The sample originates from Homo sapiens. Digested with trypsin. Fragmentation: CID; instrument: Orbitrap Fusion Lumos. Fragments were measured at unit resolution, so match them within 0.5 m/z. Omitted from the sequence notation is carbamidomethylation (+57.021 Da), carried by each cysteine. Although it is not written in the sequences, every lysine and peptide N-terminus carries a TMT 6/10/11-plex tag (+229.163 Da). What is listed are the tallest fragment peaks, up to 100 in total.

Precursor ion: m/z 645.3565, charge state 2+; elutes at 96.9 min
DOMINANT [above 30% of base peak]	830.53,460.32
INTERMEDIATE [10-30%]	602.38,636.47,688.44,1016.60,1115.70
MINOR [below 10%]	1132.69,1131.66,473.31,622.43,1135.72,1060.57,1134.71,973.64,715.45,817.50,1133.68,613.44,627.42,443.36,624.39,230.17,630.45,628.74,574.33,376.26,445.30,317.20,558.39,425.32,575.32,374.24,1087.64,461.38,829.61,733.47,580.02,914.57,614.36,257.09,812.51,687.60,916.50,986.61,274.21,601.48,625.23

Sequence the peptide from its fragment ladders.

With m/z 645.3565 and charge 2+, the precursor has a neutral mass of 1288.698 Da.

The y ions, taken from the C-terminus, build up from water plus a proton (19.018):
y2 274.21: +255.19 = a gap that could be R + V
y3 460.32: +186.11 = W
y5 688.44: +228.12 = a gap that could be D + L/I, or E + V, or M + P, or N + N
y6 817.50: +129.06 = E
y? 973.64: +156.14 = a gap that could be R, or G + V
Final y -> MH+: 316.07 = S with the terminal +229.16

Take a proton (1.007) as the start and read the b series from the N-terminus:
b? 473.31: +472.30 = a gap that could be D + Q, or E + N, or G + W, or R + S, after taking off the terminal +229.16
b? 602.38: +129.07 = E
b? 715.45: +113.07 = L/I
b? 830.53: +115.08 = D
b? 1016.60: +186.07 = W
b? 1115.70: +99.10 = V
Last b ion to whole peptide (MH+, less water): 156.00 = R

So far the sequence reads S[156.14 Da]ELDWVR, with masses in place of the unread parts. L is written for L/I.

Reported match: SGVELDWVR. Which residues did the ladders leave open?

The gap of 156.14 is GV, calculated 156.090.
Calculated mass 1288.698 Da; observed 1288.698 Da.

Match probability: 0.99
What each peak is: 830.53 is b6 | 460.32 is y3 | 602.38 is b4 | 636.47 is p-18^2+ | 688.44 is y5 | 1016.60 is b7 | 1115.70 is b8 | 473.31 is b3 | 973.64 is y8 | 715.45 is b5 | 817.50 is y6 | 443.36 is y3-17 | 574.33 is a4 | 461.38 is y3 isotope | 812.51 is b6-18 | 274.21 is y2